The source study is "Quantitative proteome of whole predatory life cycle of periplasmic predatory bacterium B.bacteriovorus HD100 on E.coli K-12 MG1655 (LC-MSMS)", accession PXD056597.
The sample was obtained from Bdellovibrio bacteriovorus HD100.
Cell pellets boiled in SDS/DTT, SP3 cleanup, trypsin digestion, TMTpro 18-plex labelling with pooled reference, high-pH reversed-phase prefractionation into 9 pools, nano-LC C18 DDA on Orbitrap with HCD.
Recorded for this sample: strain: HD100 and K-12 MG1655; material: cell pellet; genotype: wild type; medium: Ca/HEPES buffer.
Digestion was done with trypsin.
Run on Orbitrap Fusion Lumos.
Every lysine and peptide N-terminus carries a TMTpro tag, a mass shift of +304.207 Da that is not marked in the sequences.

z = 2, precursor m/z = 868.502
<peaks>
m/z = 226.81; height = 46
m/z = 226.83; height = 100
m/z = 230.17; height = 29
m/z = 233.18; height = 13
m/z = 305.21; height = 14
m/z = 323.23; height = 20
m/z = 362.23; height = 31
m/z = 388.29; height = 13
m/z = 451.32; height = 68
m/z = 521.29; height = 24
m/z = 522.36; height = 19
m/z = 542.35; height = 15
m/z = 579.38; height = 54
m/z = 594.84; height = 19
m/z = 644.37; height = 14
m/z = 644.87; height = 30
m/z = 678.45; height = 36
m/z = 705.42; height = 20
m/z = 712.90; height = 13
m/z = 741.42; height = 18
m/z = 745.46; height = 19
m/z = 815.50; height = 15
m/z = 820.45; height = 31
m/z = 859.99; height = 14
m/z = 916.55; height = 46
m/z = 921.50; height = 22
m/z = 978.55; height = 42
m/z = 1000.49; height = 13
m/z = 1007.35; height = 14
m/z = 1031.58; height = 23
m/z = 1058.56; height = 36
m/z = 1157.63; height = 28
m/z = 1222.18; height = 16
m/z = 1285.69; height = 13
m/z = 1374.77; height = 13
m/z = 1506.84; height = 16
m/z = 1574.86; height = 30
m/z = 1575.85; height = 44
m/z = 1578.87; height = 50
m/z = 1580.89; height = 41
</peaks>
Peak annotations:
  305.21 whole tag
  362.23 b1
  451.32 y1
  579.38 y2
  678.45 y3
  705.42 b4
  815.50 y4
  820.45 b5
  859.99 prec-NH3++
  916.55 y5
  921.50 b6
  1031.58 y6
  1058.56 b7
  1157.63 b8
  1285.69 b9
  1374.77 y9
Shortlist:
1) GPFVDTHVQK (almost certain, 99%)
Modified residues: only the fixed ones | Intensity explained: 41% | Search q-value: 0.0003 | Protein's organism: Bdellovibrio bacteriovorus